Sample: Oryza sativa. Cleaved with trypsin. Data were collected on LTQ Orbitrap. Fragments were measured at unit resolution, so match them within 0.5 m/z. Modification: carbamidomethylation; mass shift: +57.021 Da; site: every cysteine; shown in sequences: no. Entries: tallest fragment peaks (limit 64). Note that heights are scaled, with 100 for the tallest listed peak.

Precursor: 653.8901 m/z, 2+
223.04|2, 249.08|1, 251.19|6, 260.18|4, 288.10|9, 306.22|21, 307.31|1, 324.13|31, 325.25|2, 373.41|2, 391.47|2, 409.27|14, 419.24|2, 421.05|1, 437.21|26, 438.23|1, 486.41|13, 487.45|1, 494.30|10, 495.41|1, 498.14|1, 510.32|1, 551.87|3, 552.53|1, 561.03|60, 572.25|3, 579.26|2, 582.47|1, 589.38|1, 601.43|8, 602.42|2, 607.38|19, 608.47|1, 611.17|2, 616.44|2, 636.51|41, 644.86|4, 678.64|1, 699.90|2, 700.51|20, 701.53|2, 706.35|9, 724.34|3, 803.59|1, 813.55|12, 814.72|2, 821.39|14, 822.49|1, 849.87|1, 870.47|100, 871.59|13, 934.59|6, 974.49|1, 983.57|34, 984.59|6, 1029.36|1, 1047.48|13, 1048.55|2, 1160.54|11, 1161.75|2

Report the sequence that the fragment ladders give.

Precursor: m/z 653.8901; charge: 2+; neutral mass: 1305.766 Da.

y-ion series, C-terminus onward, starting at 19.018 (water plus a proton):
y2 260.18: +241.16 = a gap, perhaps K/Q + L/I
y3 373.41: +113.23 = L/I
y4 486.41: +113.00 = L/I
y5 601.43: +115.02 = D
y6 700.51: +99.08 = V
y7 813.55: +113.04 = L/I
y8 870.47: +56.92 = G
y9 983.57: +113.10 = L/I
Gap between the last y ion and the whole peptide (MH+): 323.20 = a gap, perhaps C(+57.02) + Y, or H + W

Beginning at a proton (1.007), read the b ions from the N-terminus:
b ion 324.13: +323.12 = a gap, perhaps C(+57.02) + Y, or H + W
b ion 437.21: +113.08 = L/I
b ion 494.30: +57.09 = G
b ion 607.38: +113.08 = L/I
b ion 706.35: +98.97 = V
b ion 821.39: +115.04 = D
b ion 934.59: +113.20 = L/I
b ion 1047.48: +112.89 = L/I
b ion 1160.54: +113.06 = L/I
MH+ minus water minus the last b ion: 128.22 = K/Q

From these steps alone: [323.12]LGLVDLLL(K/Q). Leu and Ile weigh the same, so both are written L.

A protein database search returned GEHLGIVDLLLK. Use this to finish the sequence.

GEH weighs 323.123, for the gap of 323.12.
Its calculated mass is 1305.766 Da, and the precursor gives 1305.766.

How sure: 99%
Identified fragments:
| m/z | ion |
|---|---|
| 260.18 | y2 |
| 373.41 | y3 |
| 486.41 | y4 |
| 601.43 | y5 |
| 700.51 | y6 |
| 813.55 | y7 |
| 870.47 | y8 |
| 983.57 | y9 |
| 561.03 | y10^2 |
| 324.13 | b3 |
| 437.21 | b4 |
| 494.30 | b5 |
| 607.38 | b6 |
| 706.35 | b7 |
| 821.39 | b8 |
| 934.59 | b9 |
| 1047.48 | b10 |
| 1160.54 | b11 |
| 551.87 | y10-18^2 |
| 306.22 | b3-18 |
| 419.24 | b4-18 |
| 409.27 | a4 |
| 579.26 | a6 |
| 644.86 | parent-18^2 |
| 438.23 | b4 13C |
| 487.45 | y4 13C |
| 495.41 | b5 13C |
| 602.42 | y5 13C |
| 608.47 | b6 13C |
| 701.53 | y6 13C |
| 814.72 | y7 13C |
| 822.49 | b8 13C |
| 871.59 | y8 13C |
| 984.59 | y9 13C |
| 1048.55 | b10 13C |